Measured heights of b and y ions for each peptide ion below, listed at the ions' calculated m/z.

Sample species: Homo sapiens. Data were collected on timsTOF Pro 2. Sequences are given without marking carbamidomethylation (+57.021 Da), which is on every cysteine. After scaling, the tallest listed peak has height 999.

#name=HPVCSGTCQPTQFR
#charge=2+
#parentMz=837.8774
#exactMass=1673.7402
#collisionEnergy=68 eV
235.12   599 (b_2)
334.19   142 (b_3)
450.25   458 (y_3)
581.25   290 (b_5)
638.27   309 (b_6)
648.35   999 (y_5)
739.32   322 (b_7)
776.40   354 (y_6)
899.35   213 (b_8)
936.44   239 (y_7)
1027.41   155 (b_9)
1037.48   206 (y_8)
1094.50   277 (y_9)
1181.54   335 (y_10)
1225.51   116 (b_11)
1341.57   490 (y_11)
1440.64   354 (y_12)
1537.69   155 (y_13)
//

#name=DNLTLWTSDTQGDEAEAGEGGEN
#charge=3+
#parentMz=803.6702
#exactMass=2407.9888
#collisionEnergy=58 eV
230.08   285 (b_2)
262.10   321 (y_2)
319.12   380 (y_3)
343.16   999 (b_3)
376.15   131 (y_4)
444.21   369 (b_4)
505.19   178 (y_5)
557.29   297 (b_5)
562.21   600 (y_6)
633.25   392 (y_7)
743.37   399 (b_6)
762.29   351 (y_8)
833.33   387 (y_9)
844.42   321 (b_7)
931.45   220 (b_8)
962.37   280 (y_10)
1046.48   54 (b_9)
1134.42   309 (y_12)
1147.53   369 (b_10)
1262.48   214 (y_13)
1363.52   250 (y_14)
1478.55   315 (y_15)
//

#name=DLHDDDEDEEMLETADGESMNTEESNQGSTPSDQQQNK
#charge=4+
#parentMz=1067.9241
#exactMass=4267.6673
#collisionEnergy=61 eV
261.16   387 (y_2)
356.13   351 (b_6++)
366.18   281 (b_3)
389.21   620 (y_3)
472.73   359 (y_8++)
478.17   281 (b_8++)
481.20   396 (b_4)
517.27   236 (y_4)
542.69   342 (b_9++)
566.77   232 (y_10++)
595.28   94 (y_11++)
596.23   277 (b_5)
607.21   718 (b_10++)
645.33   444 (y_5)
659.31   318 (y_12++)
672.73   999 (b_11++)
711.26   298 (b_6)
729.27   363 (b_12++)
759.84   379 (y_14++)
760.36   273 (y_6)
793.79   351 (b_13++)
824.36   771 (y_15++)
840.30   824 (b_7)
844.32   261 (b_14++)
847.39   249 (y_7)
879.84   175 (b_15++)
888.89   298 (y_16++)
937.35   232 (b_16++)
939.41   167 (y_17++)
944.44   881 (y_8)
955.33   245 (b_8)
965.86   114 (b_17++)
996.43   269 (y_18++)
1030.38   294 (b_18++)
1045.49   302 (y_9)
1061.95   179 (y_19++)
1073.90   175 (b_19++)
1084.37   306 (b_9)
1105.47   208 (y_20++)
1132.52   126 (y_10)
1139.42   175 (b_20++)
1169.99   188 (y_21++)
1189.54   294 (y_11)
1196.44   306 (b_21++)
1198.50   253 (y_22++)
1213.41   689 (b_10)
1256.01   318 (y_23++)
1291.53   200 (y_24++)
1317.60   184 (y_12)
1342.05   139 (y_25++)
1344.45   436 (b_11)
1406.58   102 (y_26++)
1431.65   179 (y_13)
1457.54   192 (b_12)
1476.54   224 (b_26++)
1518.68   37 (y_14)
1540.57   212 (b_27++)
1586.58   167 (b_13)
1647.72   90 (y_15)
1663.12   94 (b_30++)
1687.63   179 (b_14)
1758.66   188 (b_15)
1776.76   98 (y_16)
1877.81   110 (y_17)
1991.85   77 (y_18)
//

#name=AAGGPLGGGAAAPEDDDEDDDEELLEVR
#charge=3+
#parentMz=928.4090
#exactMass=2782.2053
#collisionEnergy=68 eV
257.12   466 (b_4)
274.19   351 (y_2)
354.18   364 (b_5)
403.23   216 (y_3)
467.26   277 (b_6)
516.31   999 (y_4)
524.28   419 (b_7)
629.40   405 (y_5)
638.33   81 (b_9)
709.36   412 (b_10)
758.44   169 (y_6)
780.40   283 (b_11)
851.44   338 (b_12)
887.48   344 (y_7)
1002.41   310 (y_17++)
1002.51   216 (y_8)
1077.53   169 (b_14)
1117.54   425 (y_9)
1232.56   135 (y_10)
1307.59   61 (b_16)
1476.63   277 (y_12)
1706.69   338 (y_14)
1835.73   149 (y_15)
//

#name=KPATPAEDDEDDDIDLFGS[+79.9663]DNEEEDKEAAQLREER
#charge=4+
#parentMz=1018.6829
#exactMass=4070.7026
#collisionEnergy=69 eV
226.15   256 (b_2)
297.19   145 (b_3)
304.16   232 (y_2)
398.24   999 (b_4)
433.20   261 (y_3)
463.22   319 (b_9++)
486.76   367 (y_8++)
495.29   348 (b_5)
551.29   410 (y_9++)
566.33   285 (b_6)
585.25   121 (b_11++)
615.33   280 (y_10++)
642.76   386 (b_12++)
672.85   439 (y_11++)
695.37   666 (b_7)
700.28   627 (b_13++)
737.37   574 (y_12++)
756.82   415 (b_14++)
801.89   227 (y_13++)
810.40   391 (b_8)
814.33   502 (b_15++)
830.45   270 (y_6)
866.41   164 (y_14++)
870.88   348 (b_16++)
901.48   130 (y_7)
923.43   357 (y_15++)
925.43   545 (b_9)
972.52   232 (y_8)
972.92   420 (b_18++)
980.95   314 (y_16++)
1054.47   323 (b_10)
1064.44   169 (y_17++)
1092.96   314 (y_18++)
1101.56   188 (y_9)
1166.49   203 (y_19++)
1169.50   48 (b_11)
1223.03   314 (y_20++)
1229.66   183 (y_10)
1280.55   227 (y_21++)
1284.52   130 (b_12)
1337.09   179 (y_22++)
1399.55   449 (b_13)
1512.63   275 (b_14)
1627.66   48 (b_15)
1631.66   101 (y_27++)
1740.74   246 (b_16)
//

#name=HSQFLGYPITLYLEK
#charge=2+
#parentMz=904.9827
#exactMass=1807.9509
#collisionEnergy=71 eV
225.10   999 (b_2)
276.16   957 (y_2)
353.16   747 (b_3)
389.24   799 (y_3)
500.23   841 (b_4)
552.30   725 (y_4)
613.31   610 (b_5)
665.39   736 (y_5)
670.33   715 (b_6)
766.43   894 (y_6)
833.39   789 (b_7)
930.45   589 (b_8)
976.57   852 (y_8)
1043.53   105 (b_9)
1139.63   463 (y_9)
1144.58   210 (b_10)
1196.66   337 (y_10)
1257.66   515 (b_11)
1309.74   558 (y_11)
1420.73   410 (b_12)
1456.81   662 (y_12)
1533.81   95 (b_13)
1584.87   116 (y_13)
1671.90   294 (y_14)
//

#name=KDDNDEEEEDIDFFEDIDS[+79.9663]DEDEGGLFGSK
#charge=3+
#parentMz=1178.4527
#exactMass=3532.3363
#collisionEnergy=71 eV
291.17   999 (y_3)
359.16   508 (b_3)
438.23   588 (y_4)
455.22   459 (y_9++)
473.20   830 (b_4)
488.18   516 (b_8++)
551.32   354 (y_5)
577.25   435 (y_11++)
588.23   282 (b_5)
608.34   548 (y_6)
610.22   516 (b_10++)
665.36   749 (y_7)
717.27   870 (b_6)
718.27   500 (y_13++)
724.27   258 (b_12++)
774.81   709 (y_14++)
794.40   741 (y_8)
797.80   532 (b_13++)
846.31   451 (b_7)
871.34   612 (b_14++)
896.84   991 (y_16++)
909.43   330 (y_9)
935.86   604 (b_15++)
975.35   644 (b_8)
993.37   346 (b_16++)
1038.47   580 (y_10)
1043.91   532 (y_18++)
1049.92   717 (b_17++)
1101.43   556 (y_19++)
1104.40   354 (b_9)
1153.50   258 (y_11)
1219.42   677 (b_10)
1248.44   564 (b_20++)
1312.96   370 (b_21++)
1320.50   153 (y_12)
1332.51   362 (b_11)
1370.48   532 (b_22++)
1435.53   298 (y_13)
1447.53   169 (b_12)
1492.02   500 (b_25++)
1548.56   218 (b_26++)
1594.60   580 (b_13)
1622.10   306 (b_27++)
1663.64   483 (y_15)
1741.67   282 (b_14)
1792.68   427 (y_16)
1870.71   306 (b_15)
1939.75   97 (y_17)
//

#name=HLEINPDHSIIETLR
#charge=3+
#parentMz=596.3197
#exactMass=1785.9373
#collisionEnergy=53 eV
175.12   573 (y_1)
251.15   703 (b_2)
288.20   278 (y_2)
380.19   319 (b_3)
389.25   455 (y_3)
478.73   502 (b_8++)
484.78   449 (y_8++)
493.28   378 (b_4)
518.29   431 (y_4)
522.25   556 (b_9++)
578.79   414 (b_10++)
590.82   999 (y_10++)
607.32   821 (b_5)
631.38   910 (y_5)
647.84   414 (y_11++)
744.46   887 (y_6)
819.40   573 (b_7)
825.45   278 (y_14++)
831.49   834 (y_7)
956.46   183 (b_8)
968.55   508 (y_8)
1083.58   142 (y_9)
1180.63   301 (y_10)
1294.68   171 (y_11)
//

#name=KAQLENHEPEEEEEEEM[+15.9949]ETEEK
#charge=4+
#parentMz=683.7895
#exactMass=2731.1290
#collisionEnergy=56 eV
276.16   988 (y_2)
328.20   601 (b_3)
506.25   644 (y_4)
524.26   935 (b_9++)
570.32   752 (b_5)
588.79   881 (b_10++)
635.29   913 (y_5)
653.31   999 (b_11++)
684.37   462 (b_6)
717.83   784 (b_12++)
782.32   462 (y_6)
821.43   226 (b_7)
846.87   580 (b_14++)
911.37   569 (y_7)
911.39   741 (b_15++)
950.47   215 (b_8)
1040.41   97 (y_8)
1169.45   226 (y_9)
1692.73   344 (b_14)
//